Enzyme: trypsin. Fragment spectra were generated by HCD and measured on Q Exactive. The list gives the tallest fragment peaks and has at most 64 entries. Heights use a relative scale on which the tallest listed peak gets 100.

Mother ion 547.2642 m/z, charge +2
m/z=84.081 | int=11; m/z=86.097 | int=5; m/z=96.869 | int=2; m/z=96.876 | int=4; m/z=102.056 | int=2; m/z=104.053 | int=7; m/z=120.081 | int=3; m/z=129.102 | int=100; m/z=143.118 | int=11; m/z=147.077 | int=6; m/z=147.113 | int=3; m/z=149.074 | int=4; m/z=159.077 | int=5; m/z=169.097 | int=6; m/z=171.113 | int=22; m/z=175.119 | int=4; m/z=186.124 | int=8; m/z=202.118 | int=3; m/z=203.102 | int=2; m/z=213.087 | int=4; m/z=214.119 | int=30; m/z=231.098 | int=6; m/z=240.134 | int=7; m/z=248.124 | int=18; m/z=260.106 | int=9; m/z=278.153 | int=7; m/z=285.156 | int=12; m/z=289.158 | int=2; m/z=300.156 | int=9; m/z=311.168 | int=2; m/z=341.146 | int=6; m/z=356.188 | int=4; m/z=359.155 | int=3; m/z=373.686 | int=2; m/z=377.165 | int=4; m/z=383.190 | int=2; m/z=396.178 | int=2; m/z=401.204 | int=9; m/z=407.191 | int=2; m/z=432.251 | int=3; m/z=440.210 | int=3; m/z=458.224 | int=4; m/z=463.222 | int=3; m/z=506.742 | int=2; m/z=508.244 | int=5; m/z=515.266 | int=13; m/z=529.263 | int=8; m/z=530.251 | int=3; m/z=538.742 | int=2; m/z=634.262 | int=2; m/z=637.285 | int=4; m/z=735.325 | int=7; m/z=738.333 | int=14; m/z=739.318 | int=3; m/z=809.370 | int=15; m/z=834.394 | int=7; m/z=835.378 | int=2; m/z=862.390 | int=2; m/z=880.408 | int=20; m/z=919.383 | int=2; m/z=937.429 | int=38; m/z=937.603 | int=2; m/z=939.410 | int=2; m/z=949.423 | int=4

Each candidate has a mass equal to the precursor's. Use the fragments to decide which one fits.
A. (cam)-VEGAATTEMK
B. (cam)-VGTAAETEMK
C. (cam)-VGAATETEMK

It is C, (cam)-VGAATETEMK.

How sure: 85%
Fragment matches:
84.081,imm. K-NH3
102.056,imm. E
104.053,imm. M
129.102,a(1)
147.113,y(1)
186.124,a(2)
203.102,int(TE-CO)
213.087,int(TE-H2O)
214.119,b(2)
231.098,int(TE)
278.153,y(2)
285.156,b(3)
407.191,y(3)
508.244,y(4)
637.285,y(5)
738.333,y(6)
809.370,y(7)
862.390,y(8)-H2O
880.408,y(8)
937.429,y(9)